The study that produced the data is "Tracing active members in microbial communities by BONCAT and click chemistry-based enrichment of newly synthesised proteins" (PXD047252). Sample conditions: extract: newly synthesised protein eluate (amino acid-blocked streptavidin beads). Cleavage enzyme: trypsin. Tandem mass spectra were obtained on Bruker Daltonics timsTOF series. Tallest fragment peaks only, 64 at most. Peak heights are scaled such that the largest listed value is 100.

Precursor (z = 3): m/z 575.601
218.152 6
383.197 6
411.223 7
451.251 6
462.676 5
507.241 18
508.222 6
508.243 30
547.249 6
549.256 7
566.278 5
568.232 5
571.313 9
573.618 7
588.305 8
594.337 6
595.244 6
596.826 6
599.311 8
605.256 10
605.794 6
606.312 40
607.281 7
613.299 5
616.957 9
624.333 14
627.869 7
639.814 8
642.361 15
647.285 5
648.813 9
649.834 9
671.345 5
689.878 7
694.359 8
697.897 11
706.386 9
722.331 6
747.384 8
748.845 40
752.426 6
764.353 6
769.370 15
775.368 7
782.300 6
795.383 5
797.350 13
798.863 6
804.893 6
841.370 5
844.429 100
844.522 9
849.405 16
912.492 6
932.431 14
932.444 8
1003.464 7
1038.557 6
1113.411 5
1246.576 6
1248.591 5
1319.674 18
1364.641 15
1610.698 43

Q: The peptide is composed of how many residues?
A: 15 residues.

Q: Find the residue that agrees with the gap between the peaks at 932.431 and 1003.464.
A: The residue matching the gap of 71.033 is alanine (A), residue mass 71.037.

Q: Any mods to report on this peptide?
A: No, none.

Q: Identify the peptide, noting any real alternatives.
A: LDSYDKAYYVGTDSK
How sure: 99%
Next best: n/a

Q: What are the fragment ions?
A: y_13++ 748.845 | y_6 606.312 | y_5 507.241 | y_7 769.370 | y_8 932.431 | y_14-H2O++ 797.350 | y_6-H2O 588.305 | y_9 1003.464 | b_7-H2O 775.368 | b_6 722.331 | y_11 1246.576 | y_10++ 566.278